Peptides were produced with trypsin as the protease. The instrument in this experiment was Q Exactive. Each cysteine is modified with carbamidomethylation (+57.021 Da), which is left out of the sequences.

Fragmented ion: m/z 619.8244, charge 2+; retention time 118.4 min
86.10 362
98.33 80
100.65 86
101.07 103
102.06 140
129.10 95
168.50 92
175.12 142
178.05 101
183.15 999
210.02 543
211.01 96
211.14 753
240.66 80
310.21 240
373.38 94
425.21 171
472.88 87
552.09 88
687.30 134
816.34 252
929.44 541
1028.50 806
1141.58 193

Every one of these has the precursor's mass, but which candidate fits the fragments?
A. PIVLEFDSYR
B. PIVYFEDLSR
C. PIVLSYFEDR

A; PIVLEFDSYR. Series b and y, matched ions: 9 for A, 6 for B and 7 for C.

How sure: almost certain
Annotated peaks: 175.12 -> y1 | 425.21 -> y3 | 687.30 -> y5 | 816.34 -> y6 | 929.44 -> y7 | 1028.50 -> y8 | 1141.58 -> y9 | 211.14 -> b2 | 310.21 -> b3 | 183.15 -> a2 | 86.10 -> immonium L/I | 102.06 -> immonium E